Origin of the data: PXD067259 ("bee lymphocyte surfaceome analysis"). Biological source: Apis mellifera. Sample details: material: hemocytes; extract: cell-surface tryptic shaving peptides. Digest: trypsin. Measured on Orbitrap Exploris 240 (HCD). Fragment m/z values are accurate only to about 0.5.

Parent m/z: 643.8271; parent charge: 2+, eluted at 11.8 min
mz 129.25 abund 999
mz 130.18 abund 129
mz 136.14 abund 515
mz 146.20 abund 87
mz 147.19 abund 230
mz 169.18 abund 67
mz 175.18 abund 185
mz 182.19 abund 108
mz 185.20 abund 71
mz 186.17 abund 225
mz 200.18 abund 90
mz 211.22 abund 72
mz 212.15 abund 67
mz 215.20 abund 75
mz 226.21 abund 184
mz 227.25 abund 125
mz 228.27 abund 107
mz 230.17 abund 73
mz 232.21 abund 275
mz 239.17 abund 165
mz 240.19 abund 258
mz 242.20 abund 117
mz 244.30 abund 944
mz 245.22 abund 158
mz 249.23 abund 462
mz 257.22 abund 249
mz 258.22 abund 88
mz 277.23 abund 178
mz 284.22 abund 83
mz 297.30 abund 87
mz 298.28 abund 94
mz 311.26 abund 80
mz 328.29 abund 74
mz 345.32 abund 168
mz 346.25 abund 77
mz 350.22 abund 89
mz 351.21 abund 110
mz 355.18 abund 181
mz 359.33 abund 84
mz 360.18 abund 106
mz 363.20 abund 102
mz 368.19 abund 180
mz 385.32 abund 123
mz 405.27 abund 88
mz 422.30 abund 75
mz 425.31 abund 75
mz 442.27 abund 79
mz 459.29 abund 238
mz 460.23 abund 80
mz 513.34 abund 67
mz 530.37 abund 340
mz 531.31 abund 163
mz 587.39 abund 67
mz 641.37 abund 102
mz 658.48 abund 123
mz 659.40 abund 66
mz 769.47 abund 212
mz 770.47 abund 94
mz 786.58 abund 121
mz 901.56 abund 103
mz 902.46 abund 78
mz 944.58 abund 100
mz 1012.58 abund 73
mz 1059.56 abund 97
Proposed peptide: VKDDEVELDPK
How sure: 0.99
Mods: none | Precursor mass error: -0.4 ppm | Share of listed intensity explained: 31% | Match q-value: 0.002 | From protein: Nucleolin 1 isoform X1 (LOC725047, A0A7M7G247) | Organism: Apis mellifera | Measured neutral mass: 1285.640 Da | Order not fixed by the main ion series: V1-K2, D4-E5, V6-L8
Peak annotations: y1-18 = 129.25, y1 = 147.19, a2 = 200.18, b2-17 = 211.22, y2-18 = 226.21, y2 = 244.30, y3 = 359.33, y9(2+) = 530.37, b5 = 587.39, y8 = 944.58, y9 = 1059.56